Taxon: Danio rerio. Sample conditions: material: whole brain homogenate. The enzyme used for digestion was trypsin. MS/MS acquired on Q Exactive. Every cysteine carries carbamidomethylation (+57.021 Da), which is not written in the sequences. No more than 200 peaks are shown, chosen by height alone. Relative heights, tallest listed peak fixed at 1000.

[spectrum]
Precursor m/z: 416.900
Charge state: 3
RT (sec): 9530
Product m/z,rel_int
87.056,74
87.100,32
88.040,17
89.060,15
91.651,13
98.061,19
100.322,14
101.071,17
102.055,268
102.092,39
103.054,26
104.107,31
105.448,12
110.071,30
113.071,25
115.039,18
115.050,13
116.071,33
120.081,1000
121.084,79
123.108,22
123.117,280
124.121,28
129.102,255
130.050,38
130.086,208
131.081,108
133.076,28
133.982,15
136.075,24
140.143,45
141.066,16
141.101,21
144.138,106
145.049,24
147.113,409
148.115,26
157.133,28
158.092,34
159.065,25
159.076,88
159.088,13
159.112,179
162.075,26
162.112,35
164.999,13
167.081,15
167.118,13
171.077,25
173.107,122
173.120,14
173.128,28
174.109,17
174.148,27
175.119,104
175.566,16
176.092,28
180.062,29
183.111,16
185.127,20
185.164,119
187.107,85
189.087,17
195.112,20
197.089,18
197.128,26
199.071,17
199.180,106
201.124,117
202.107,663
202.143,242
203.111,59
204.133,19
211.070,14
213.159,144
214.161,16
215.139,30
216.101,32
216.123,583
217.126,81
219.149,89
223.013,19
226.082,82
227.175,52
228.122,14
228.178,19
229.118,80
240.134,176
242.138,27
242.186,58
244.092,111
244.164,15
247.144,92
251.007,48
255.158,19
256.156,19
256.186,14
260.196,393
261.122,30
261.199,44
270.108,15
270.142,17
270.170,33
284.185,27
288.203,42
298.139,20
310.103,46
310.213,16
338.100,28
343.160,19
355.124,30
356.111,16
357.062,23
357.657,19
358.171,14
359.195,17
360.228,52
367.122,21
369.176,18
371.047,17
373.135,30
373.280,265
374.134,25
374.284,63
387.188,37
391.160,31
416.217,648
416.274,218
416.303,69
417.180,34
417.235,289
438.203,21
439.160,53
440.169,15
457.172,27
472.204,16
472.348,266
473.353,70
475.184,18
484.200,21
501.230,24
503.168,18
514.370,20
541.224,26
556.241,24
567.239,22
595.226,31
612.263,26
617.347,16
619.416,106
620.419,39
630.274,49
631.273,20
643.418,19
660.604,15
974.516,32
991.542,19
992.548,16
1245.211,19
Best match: ASVENEFVLLK, 0.99
Share of listed intensity explained: 39%
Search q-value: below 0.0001
Measured neutral mass: 1247.678 Da
Order not shown by the fragments: A1-S2
Fragment assignments:
- F immonium, 120.08
- y1, 147.11
- y2, 260.20
- E immonium, 102.06
- y4, 472.35
- y3, 373.28
- y1-H2O, 129.10
- y1-NH3, 130.09
- b3-H2O, 240.13
- a2, 131.08
- y5, 619.42
- b2, 159.08
- F immonium isotope, 121.08
- N immonium, 87.06
- y4 isotope, 473.35
- y3 isotope, 374.28
- y2-H2O, 242.19
- int. FVL, 360.23
- b6, 630.27
- y2 isotope, 261.20
- y5 isotope, 620.42
- b4, 387.19
- y8-NH3, 974.52
- int. NEF, 391.16
- int. ENE-H2O, 355.12
- int. ENE, 373.14
- b6-H2O, 612.26
- y1 isotope, 148.12
- b5, 501.23
- b5-NH3, 484.20
- b6 isotope, 631.27
- int. VEN, 343.16
- y8, 991.54
- b4-H2O, 369.18
- a4, 359.20
- y8 isotope, 992.55
- int. VENE, 472.20
- b2-H2O, 141.07
- y5++, 310.21